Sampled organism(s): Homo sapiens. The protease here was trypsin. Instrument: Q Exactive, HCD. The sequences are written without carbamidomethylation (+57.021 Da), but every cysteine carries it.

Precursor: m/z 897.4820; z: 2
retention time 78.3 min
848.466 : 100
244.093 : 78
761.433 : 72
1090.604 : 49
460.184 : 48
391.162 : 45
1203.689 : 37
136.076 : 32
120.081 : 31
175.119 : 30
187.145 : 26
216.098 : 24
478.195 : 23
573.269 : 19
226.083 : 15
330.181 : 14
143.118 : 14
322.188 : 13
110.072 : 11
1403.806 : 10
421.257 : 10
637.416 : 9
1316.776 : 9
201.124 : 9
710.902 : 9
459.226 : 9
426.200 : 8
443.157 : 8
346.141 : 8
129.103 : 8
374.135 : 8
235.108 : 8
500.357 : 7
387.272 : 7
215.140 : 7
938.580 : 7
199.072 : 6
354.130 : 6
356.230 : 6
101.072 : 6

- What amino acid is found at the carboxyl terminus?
  Arginine [R].

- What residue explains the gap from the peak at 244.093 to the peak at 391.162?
  Spacing 147.069 -> phenylalanine (F), residue mass 147.068.

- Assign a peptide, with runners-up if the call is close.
  NEFSILK(gg)SPGSVVFR (99%)

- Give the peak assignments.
  y1+ at 175.119, y2+ at 322.188, y3+ at 421.257, y7+ at 761.433, y8+ at 848.466, y9+ at 1090.604, y10+ at 1203.689, y11+ at 1316.776, y12+ at 1403.806, b2+ at 244.093, b3+ at 391.162, b4+ at 478.195, b2-H2O+ at 226.083, b3-NH3+ at 374.135, b4-H2O+ at 460.184, b5-H2O+ at 573.269, a2+ at 216.098, int. SI at 201.124, int. FS at 235.108, int. K(gg)S at 330.181, int. LK(gg) at 356.230, F immonium at 120.081

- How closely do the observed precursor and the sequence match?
  The theoretical m/z is 897.4809, which gives an error of +1.3 ppm.

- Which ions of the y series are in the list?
  y1, y2, y3, y7, y8, y9, y10, y11 and y12.

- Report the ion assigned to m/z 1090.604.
  The signal at m/z 1090.604 corresponds to y9+, namely the last 9 residues (KSPGSVVFR), charge 1+.

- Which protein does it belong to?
  Renin receptor (ATP6AP2, O75787), residues 17 to 31.